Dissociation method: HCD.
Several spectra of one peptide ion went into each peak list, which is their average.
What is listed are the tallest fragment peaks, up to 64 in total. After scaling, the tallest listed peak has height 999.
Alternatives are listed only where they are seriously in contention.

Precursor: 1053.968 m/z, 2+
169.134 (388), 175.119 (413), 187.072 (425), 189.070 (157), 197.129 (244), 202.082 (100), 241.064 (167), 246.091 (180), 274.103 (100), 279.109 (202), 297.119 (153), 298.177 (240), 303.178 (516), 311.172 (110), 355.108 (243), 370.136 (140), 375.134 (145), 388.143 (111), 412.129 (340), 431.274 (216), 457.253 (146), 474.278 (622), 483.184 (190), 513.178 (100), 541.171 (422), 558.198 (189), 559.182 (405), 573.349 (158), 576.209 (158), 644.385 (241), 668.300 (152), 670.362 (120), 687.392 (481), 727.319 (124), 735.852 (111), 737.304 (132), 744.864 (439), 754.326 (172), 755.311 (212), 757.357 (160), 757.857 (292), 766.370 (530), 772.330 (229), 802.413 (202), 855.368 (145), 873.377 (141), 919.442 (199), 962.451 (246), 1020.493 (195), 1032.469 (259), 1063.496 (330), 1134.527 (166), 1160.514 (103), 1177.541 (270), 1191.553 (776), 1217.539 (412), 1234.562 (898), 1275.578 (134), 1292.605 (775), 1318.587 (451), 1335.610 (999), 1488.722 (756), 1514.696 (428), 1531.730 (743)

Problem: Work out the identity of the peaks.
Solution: 175.119 y1, 303.178 y2, 474.278 y3, 573.349 y4, 687.392 y5, 802.413 y6, 962.451 y7, 1063.496 y8, 1177.541 y9, 1234.562 y10, 1335.610 y11, 1531.730 y13, 766.370 y13 2+, 189.070 b2, 246.091 b3, 375.134 b4, 576.209 b6, 772.330 b8, 873.377 b9, 457.253 y3-NH3, 670.362 y5-NH3, 1160.514 y9-NH3, 1217.539 y10-NH3, 1318.587 y11-NH3, 1514.696 y13-NH3, 757.357 y13-H2O 2+, 757.857 y13-NH3 2+, 558.198 b6-H2O, 559.182 b6-NH3, 754.326 b8-H2O, 755.311 b8-NH3, 855.368 b9-H2O, 169.134 PV-CO internal, 187.072 GE internal, 197.129 PV internal, 202.082 SN internal, 274.103 GES internal, 298.177 PVT internal, 311.172 NPV internal, 388.143 GESN internal

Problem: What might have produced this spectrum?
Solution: GMGESNPVTGNTC(+57.02)DNVK(+43.01)QR
P(correct): 0.99

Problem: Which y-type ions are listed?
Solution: y1, y2, y3, y4, y5, y6, y7, y8, y9, y10, y11 and y13.

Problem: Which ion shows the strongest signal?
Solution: The ion y11 gives the peak at m/z 1335.610; it corresponds to the last 11 residues (TGNTCDNVKQR), charge 1+.

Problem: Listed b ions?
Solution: b2, b3, b4, b6, b8 and b9.